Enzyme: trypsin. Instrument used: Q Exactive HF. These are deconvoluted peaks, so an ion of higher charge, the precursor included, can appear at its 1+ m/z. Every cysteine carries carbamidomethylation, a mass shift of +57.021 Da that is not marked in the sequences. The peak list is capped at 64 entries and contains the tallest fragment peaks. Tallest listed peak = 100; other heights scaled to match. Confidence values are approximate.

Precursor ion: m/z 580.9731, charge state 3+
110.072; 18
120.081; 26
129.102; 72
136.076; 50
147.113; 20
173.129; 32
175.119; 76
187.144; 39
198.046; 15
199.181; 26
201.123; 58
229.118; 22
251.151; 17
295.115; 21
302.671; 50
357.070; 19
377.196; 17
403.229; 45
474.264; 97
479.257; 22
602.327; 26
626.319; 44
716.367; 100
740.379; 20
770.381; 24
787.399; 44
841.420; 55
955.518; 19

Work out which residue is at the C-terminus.
Arginine, symbol R.

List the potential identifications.
1. N[Deamidated]IIHFNTLANQAVER (0.95)

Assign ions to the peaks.
716.367 y6
474.264 y4
175.119 y1
201.123 a2
841.420 b7
403.229 y3
787.399 y7
626.319 b5
120.081 Imm-F
602.327 y5
770.381 y7-NH3
479.257 b4
229.118 b2
740.379 b6
110.072 Imm-H
251.151 internal IH

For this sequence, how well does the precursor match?
The calculated m/z is 580.9724, so the error is +1.1 ppm.

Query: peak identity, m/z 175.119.
At m/z 175.119: y1, corresponding to the last residue (R), charge 1+.

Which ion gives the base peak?
The ion y6 gives the peak at m/z 716.367; it corresponds to the last 6 residues (NQAVER), charge 1+.

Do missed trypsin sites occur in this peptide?
Missed cleavages: none.